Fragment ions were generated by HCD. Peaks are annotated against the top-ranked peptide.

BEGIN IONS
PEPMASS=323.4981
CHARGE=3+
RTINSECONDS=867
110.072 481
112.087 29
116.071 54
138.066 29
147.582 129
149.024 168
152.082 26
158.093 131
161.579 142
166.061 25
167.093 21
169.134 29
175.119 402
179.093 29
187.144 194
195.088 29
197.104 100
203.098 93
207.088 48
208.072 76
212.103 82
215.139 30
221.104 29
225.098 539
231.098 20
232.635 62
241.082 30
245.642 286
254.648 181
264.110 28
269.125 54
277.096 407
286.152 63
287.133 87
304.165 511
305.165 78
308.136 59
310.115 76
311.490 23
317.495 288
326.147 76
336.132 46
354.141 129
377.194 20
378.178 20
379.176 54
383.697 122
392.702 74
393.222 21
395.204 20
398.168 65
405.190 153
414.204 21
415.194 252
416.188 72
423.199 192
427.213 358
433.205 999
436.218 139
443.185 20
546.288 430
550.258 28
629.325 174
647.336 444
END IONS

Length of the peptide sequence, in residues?
Residue count: 8.

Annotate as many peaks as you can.
110.072 (immonium H), 112.087 (immonium R-NH3), 158.093 (y1-NH3), 161.579 (b3++), 175.119 (y1), 187.144 (internal-TL-CO), 197.104 (internal-SH-CO), 203.098 (b4-H2O++), 207.088 (internal-SH-H2O), 212.103 (b4++), 215.139 (internal-TL), 225.098 (internal-SH), 286.152 (y2-H2O), 287.133 (y2-NH3), 304.165 (y2), 308.136 (internal-SHT-H2O), 317.495 (precursor-H2O+++), 326.147 (internal-SHT), 383.697 (y6-H2O++), 392.702 (y6++), 395.204 (a4), 405.190 (b4-H2O), 415.194 (y3-H2O), 423.199 (b4), 427.213 (y7-H2O++), 433.205 (y3), 436.218 (y7++), 546.288 (y4), 629.325 (y5-H2O), 647.336 (y5)

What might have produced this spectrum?
PSHTLEER
Est. probability: 99%

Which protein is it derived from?
SPARC-related modular calcium-binding protein 1 (SMOC1, Q9H4F8), residues 355 to 362; number of other genes with the same peptide: 1.

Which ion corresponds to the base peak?
At m/z 433.205 the ion is y3, which denotes the last 3 residues (EER), charge 1+.